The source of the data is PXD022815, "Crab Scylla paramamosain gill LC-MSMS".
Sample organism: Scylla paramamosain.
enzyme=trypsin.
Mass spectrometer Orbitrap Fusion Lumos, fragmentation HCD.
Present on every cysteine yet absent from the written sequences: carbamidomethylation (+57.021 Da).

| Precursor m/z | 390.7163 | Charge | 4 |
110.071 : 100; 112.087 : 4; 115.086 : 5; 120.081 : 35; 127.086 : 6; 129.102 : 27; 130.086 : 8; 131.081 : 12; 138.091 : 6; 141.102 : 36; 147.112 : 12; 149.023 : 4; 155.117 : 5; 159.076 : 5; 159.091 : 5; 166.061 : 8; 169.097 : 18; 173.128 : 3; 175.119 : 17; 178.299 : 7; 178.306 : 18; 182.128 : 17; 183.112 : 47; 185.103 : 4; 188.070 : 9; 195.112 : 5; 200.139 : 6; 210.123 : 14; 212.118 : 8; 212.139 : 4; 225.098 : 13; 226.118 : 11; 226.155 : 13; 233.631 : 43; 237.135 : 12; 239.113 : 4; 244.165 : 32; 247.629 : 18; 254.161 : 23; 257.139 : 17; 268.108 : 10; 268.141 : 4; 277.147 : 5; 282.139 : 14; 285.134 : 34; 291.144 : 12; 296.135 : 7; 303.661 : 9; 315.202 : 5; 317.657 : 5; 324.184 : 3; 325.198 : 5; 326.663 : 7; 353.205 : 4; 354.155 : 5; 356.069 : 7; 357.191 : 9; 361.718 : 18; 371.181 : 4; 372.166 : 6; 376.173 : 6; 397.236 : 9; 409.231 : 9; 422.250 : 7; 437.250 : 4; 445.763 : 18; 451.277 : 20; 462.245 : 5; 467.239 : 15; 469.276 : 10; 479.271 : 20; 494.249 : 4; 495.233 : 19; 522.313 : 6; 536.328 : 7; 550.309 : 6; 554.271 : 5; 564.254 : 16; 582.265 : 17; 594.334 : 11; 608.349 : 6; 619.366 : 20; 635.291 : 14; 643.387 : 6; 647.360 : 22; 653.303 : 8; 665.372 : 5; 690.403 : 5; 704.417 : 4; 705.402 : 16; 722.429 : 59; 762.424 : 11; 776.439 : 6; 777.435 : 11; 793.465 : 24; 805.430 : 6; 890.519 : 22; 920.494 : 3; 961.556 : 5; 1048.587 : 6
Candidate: QVFHSAPAPRPQPK - 99%
PTMs: none
Calculated mass: 1558.8368 Da
Precursor mass error: -0.5 ppm
Intensity explained: 48%
Cleavages seen: 8 of 13
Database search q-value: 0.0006
Order not shown by the fragments: Q1-H4, P9-R10, P11-Q12
Explained peaks:
y1: 147.112
y2: 244.165
y4: 469.276
y6: 722.429
y6²⁺: 361.718
y7: 793.465
y7²⁺: 397.236
y8: 890.519
y8²⁺: 445.763
y9: 961.556
y10: 1048.587
y1-H2O: 129.102
y1-NH3: 130.086
y2-H2O: 226.155
y5-NH3: 608.349
y6-NH3: 705.402
y6-NH3²⁺: 353.205
y7-NH3: 776.439
y8-NH3²⁺: 437.250
b2-H2O: 210.123
b3-H2O: 357.191
b4-H2O: 494.249
b4-NH3: 495.233
b4-H2O²⁺: 247.629
b5-NH3: 582.265
b5-H2O²⁺: 291.144
b6-NH3: 653.303
b6-H2O²⁺: 326.663
a2: 200.139
internal HSA: 296.135
internal APR: 325.198
internal FHS-H2O: 354.155
internal FHS: 372.166
internal PAPR: 422.250
internal PRPQ: 479.271
internal PAPRPQ: 647.360
imm H: 110.071
imm R-NH3: 112.087
imm F: 120.081